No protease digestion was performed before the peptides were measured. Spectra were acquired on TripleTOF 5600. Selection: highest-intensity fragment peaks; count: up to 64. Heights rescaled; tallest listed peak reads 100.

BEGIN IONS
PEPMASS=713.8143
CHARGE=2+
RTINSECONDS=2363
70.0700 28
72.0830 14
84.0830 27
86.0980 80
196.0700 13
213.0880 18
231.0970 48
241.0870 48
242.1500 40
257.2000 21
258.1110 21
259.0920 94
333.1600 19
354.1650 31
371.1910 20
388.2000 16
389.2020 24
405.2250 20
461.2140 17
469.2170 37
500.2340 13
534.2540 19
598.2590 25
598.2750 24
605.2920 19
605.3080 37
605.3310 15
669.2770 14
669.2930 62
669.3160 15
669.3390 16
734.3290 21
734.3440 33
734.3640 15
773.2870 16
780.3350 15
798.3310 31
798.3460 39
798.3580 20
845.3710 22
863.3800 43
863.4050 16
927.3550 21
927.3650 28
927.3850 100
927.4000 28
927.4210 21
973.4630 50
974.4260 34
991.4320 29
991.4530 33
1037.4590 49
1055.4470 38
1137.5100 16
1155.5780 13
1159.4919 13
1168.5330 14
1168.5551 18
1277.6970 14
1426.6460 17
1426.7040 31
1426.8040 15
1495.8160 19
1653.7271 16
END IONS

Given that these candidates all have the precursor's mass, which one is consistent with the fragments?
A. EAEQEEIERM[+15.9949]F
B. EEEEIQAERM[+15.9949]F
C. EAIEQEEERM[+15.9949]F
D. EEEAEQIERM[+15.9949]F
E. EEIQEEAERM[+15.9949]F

Selected: E, EEIQEEAERM[+15.9949]F.

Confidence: 0.99
Interpreted peaks: 86.0980 imm L/I, 231.0970 a2, 259.0920 b2, 354.1650 b3-H2O, 371.1910 int(EIQ), 405.2250 y3-CH4SO, 469.2170 y3, 500.2340 b4, 598.2590 y4, 669.2930 y5, 734.3440 y6-CH4SO, 780.3350 y6-H2O, 798.3460 y6, 927.3850 y7, 1055.4470 y8, 1168.5330 y9